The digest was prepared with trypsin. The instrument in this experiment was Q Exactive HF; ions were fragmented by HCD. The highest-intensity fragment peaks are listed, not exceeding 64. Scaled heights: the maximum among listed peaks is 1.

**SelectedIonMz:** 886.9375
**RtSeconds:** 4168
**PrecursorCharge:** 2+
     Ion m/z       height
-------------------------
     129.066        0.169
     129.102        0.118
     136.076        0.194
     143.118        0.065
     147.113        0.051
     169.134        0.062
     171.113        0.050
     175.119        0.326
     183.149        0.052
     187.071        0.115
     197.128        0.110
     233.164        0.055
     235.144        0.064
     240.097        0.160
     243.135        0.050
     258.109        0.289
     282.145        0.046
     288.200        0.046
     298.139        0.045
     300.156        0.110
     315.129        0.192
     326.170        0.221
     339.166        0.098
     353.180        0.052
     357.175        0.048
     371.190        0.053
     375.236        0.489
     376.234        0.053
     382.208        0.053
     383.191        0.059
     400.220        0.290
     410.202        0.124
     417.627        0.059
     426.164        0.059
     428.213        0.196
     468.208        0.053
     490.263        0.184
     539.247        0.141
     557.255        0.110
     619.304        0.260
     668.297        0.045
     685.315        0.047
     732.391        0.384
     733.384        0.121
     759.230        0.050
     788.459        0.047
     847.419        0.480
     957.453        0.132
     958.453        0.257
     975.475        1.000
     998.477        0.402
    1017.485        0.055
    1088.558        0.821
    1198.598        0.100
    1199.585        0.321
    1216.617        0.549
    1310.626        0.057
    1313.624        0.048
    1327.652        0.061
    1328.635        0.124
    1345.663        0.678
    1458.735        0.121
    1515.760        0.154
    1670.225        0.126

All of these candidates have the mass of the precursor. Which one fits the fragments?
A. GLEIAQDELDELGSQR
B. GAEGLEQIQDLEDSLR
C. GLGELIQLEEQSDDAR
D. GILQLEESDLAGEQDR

Pick B, GAEGLEQIQDLEDSLR.

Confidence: confident, 99%
Peaks accounted for:
- 175.119: y1
- 288.200: y2
- 375.236: y3
- 490.263: y4
- 619.304: y5
- 732.391: y6
- 847.419: y7
- 975.475: y8
- 1088.558: y9
- 1216.617: y10
- 1345.663: y11
- 1458.735: y12
- 1515.760: y13
- 129.066: b2
- 258.109: b3
- 315.129: b4
- 428.213: b5
- 557.255: b6
- 685.315: b7
- 957.453: y8-H2O
- 958.453: y8-NH3
- 1198.598: y10-H2O
- 1199.585: y10-NH3
- 1327.652: y11-H2O
- 1328.635: y11-NH3
- 240.097: b3-H2O
- 410.202: b5-H2O
- 539.247: b6-H2O
- 668.297: b7-NH3
- 400.220: a5
- 143.118: int(GL-CO)
- 171.113: int(GL)
- 187.071: int(EG)
- 243.135: int(LE)
- 282.145: int(EGL-H2O)
- 300.156: int(EGL)
- 353.180: int(LEQ-H2O)
- 357.175: int(IQD)
- 371.190: int(LEQ)